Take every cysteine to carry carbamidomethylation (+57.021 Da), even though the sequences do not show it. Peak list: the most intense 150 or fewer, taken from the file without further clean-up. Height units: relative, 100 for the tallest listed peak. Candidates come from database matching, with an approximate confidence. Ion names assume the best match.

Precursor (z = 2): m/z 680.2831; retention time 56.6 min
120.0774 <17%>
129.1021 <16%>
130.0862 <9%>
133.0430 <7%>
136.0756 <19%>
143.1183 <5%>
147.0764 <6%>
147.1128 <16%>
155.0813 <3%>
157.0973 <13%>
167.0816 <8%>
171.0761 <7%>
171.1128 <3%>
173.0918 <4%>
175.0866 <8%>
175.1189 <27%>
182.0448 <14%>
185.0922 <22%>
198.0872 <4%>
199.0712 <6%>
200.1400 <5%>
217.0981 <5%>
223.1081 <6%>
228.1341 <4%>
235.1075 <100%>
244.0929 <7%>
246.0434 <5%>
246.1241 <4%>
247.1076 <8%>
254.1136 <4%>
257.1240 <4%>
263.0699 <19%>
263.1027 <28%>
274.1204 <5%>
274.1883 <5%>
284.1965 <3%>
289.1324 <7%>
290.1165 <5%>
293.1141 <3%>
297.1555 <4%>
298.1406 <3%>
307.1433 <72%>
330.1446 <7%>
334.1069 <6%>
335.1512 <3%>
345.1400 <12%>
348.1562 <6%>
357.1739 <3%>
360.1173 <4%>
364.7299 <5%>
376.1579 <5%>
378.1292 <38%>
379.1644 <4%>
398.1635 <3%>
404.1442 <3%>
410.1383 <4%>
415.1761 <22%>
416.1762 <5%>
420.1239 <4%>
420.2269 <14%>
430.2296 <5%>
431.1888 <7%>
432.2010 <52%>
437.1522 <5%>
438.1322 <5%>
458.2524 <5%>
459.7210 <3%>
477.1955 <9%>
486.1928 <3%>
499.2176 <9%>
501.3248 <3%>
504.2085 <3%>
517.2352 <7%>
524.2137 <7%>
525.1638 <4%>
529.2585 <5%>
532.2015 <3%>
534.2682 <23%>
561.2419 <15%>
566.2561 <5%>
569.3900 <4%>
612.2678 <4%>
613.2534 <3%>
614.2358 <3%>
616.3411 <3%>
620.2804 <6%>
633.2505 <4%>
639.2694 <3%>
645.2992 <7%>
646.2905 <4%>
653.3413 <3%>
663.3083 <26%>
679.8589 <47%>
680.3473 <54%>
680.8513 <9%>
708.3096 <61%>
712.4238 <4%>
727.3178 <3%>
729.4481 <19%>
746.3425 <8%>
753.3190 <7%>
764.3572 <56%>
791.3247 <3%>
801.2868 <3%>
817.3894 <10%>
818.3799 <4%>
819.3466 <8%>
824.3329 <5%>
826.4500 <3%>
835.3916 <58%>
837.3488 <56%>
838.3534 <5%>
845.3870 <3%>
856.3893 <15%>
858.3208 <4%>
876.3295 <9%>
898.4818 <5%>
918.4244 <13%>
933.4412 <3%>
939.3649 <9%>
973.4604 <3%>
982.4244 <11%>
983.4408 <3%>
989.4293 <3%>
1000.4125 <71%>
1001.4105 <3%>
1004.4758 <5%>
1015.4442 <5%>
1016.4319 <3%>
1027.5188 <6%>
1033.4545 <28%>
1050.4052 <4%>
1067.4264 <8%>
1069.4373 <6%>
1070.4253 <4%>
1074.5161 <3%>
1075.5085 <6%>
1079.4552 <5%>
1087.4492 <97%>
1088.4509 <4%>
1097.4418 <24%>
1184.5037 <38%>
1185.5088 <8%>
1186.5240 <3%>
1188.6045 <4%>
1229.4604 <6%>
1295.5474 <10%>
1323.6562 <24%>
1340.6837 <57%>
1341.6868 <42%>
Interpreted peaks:
y1 147.1128
y2 307.1433
y3 420.2269
y4 534.2682
y5 663.3083
y6 764.3572
y7 835.3916
y8 982.4244
y9 1097.4418
b2 263.1027
b3 378.1292
b4 525.1638
y1-H2O 129.1021
y1-NH3 130.0862
y2-H2O 289.1324
y2-NH3 290.1165
y4-NH3 517.2352
y5-H2O 645.2992
y5-NH3 646.2905
y6-H2O 746.3425
y7-H2O 817.3894
y7-NH3 818.3799
y9-CH4SO 1033.4545
y9-H2O 1079.4552
b3-H2O 360.1173
b5-CH4SO 532.2015
b6-CH4SO 633.2505
b8-CH4SO 876.3295
a2 235.1075
DM(ox)A internal 334.1069
TEN internal 345.1400
ENI internal 357.1739
FDM(ox) internal 410.1383
ATEN internal 416.1762
imm C(cam) 133.0430
Assignment: DFDM(ox)ATENICK
Posterior probability: 99%
Chemical formula: C55H86N14O22S2; Calculated mass: 1358.5483 Da; Share of listed intensity explained: 34%; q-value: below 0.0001
Likely also present: SSPSYEFEPCR/2 at m/z 679.79, with y1 175.1189, y2 335.1512, y3 432.2010, y4 561.2419, y5 708.3096, y6 837.3488, y7 1000.4125, y8 1087.4492, y9 1184.5037

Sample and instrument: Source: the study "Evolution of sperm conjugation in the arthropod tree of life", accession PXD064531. Peptides were produced with trypsin as the protease. Mass spectrometer used: Orbitrap Fusion Lumos.